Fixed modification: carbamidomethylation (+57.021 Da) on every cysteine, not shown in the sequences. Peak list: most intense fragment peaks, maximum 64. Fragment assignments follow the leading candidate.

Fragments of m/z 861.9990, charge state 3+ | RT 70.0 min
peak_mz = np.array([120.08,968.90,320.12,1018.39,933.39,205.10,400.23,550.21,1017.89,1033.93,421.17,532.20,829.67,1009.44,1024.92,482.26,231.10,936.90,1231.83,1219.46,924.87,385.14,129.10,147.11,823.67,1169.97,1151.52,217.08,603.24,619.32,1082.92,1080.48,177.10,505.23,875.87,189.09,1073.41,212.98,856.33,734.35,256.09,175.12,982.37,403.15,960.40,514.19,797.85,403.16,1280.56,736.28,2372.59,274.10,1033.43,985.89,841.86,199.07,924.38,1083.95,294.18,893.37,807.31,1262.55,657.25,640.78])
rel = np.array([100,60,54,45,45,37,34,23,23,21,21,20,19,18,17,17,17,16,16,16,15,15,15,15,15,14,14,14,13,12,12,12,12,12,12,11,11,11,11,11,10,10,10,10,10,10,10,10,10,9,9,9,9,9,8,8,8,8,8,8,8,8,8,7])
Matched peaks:
m/z 147.11: y1
m/z 294.18: y2
m/z 482.26: y4
m/z 619.32: y5
m/z 734.35: y6
m/z 1009.44: y8
m/z 505.23: y8++
m/z 1080.48: y9
m/z 1151.52: y10
m/z 1280.56: y11
m/z 640.78: y11++
m/z 797.85: y14++
m/z 982.37: y17++
m/z 1017.89: y18++
m/z 205.10: b2
m/z 320.12: b3
m/z 421.17: b4
m/z 550.21: b5
m/z 736.28: b7
m/z 129.10: y1-H2O
m/z 1262.55: y11-H2O
m/z 875.87: y16-H3PO4++
m/z 933.39: y17-H3PO4++
m/z 968.90: y18-H3PO4++
m/z 985.89: y18-CH4SO++
m/z 1033.43: y19-H3PO4++
m/z 1073.41: y19-H2O++
m/z 1083.95: y20-H3PO4++
m/z 1169.97: y22-H3PO4++
m/z 403.16: b4-H2O
m/z 532.20: b5-H2O
m/z 603.24: b6-H2O
m/z 177.10: a2
m/z 856.33: precursor-NH3+++
m/z 189.09: int. ST
m/z 199.07: int. DT-H2O
m/z 217.08: int. DT
m/z 231.10: int. TE
m/z 256.09: int. GDT-H2O
m/z 274.10: int. GDT
m/z 403.15: int. GDTE
m/z 120.08: immonium F
m/z 1018.39: y18++ isotope
m/z 1033.93: y19-H3PO4++ isotope
Possible sequences:
  FGDTEADSS[+79.9663]NAEEAAM[+15.9949]QDHSTFK 85%
  FGDTEADS[+79.9663]SNAEEAAM[+15.9949]QDHSTFK 15%
Modified residues: phosphorylation on S9 and oxidation on M16 | Molecular formula: C102H151N28O47PS | Monoisotopic mass: 2582.9745 Da | Share of listed intensity explained: 76% | Cleavages seen: 16 of 22 | Protein match: DmX-like protein 2 (DMXL2, Q8TDJ6) | Species: Homo sapiens | Measured neutral mass: 2582.975 Da

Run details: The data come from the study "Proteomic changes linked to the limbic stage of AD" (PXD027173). The sample originates from Homo sapiens. Cryostat sections lysed in SDS/DTT, alkylated, ethanol precipitated; lysines chemically acetylated with NAS-d3 for global/acetylome, or Fe(III)-IMAC phosphopeptide enrichment; tryptic digestion; nanoLC C18 on Q Exactive HF-X, top20 or top15 DDA. Sample conditions: material: brain tissue, entorhinal cortex; clinical group: Alzheimer's disease (Braak stage III-IV); extract: Fe(III)-IMAC phosphopeptide enrichment. Proteins were cut into peptides with trypsin. The spectra were recorded with HCD fragmentation.